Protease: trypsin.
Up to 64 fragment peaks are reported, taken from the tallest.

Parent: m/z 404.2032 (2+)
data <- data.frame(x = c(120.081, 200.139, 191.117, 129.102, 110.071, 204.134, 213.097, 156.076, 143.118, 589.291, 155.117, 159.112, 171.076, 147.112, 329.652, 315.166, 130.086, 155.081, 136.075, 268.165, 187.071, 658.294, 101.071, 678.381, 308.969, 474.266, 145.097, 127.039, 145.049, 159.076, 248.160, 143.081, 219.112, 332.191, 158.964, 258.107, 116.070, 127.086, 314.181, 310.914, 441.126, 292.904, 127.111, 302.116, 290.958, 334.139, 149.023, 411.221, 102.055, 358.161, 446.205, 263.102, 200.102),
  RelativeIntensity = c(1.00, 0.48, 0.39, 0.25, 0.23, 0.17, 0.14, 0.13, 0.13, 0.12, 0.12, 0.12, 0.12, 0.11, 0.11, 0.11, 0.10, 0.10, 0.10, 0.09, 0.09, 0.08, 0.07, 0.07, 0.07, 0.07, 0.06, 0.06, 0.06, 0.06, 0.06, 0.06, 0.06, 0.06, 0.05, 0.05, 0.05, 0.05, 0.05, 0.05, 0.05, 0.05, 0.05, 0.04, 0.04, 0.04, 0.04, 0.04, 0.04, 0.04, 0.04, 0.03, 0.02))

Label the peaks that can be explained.
147.112 y1; 204.134 y2; 332.191 y3; 474.266 y5; 589.291 y6; 219.112 b2; 334.139 b3; 129.102 y1-H2O; 130.086 y1-NH3; 314.181 y3-H2O; 315.166 y3-NH3; 191.117 a2; 258.107 int. DAA; 101.071 imm Q; 120.081 imm F

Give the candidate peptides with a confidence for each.
AFDAAQGK, 0.98